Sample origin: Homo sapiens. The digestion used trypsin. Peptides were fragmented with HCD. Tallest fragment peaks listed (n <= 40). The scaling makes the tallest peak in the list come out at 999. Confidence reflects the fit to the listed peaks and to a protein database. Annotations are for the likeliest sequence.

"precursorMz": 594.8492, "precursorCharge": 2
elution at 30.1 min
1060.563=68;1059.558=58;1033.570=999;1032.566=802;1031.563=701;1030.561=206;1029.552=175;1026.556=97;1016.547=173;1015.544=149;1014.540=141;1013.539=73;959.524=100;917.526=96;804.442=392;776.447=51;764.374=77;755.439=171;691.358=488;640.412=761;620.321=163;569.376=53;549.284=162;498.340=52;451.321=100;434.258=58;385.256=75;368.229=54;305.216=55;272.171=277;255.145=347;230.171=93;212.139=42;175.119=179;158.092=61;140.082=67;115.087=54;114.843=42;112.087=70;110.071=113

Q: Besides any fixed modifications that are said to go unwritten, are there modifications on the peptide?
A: Yes. To be listed: a TMTpro tag on the N-terminus.

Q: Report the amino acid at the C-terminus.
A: Arginine [R].

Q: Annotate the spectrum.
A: y1+ = 175.12, y2+ = 272.17, y3+ = 385.26, y4+ = 498.34, y5+ = 569.38, y6+ = 640.41, y7+ = 755.44, b1+ = 434.26, b2+ = 549.28, b3+ = 620.32, b4+ = 691.36, b5+ = 804.44, b6+ = 917.53, y1-NH3+ = 158.09, y2-NH3+ = 255.15, y3-NH3+ = 368.23, a5+ = 776.45, imm R-NH3 = 112.09, tag ion = 305.22

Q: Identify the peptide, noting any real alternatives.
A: [TMTpro]-EDAALLPR
Estimated confidence: 0.99

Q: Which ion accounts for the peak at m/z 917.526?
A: That's b6+ at m/z 917.526, in other words the first 6 residues (EDAALL), charge 1+.

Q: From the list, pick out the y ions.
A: y1, y2, y3, y4, y5, y6 and y7.

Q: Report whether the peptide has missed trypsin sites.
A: Missed sites: 0.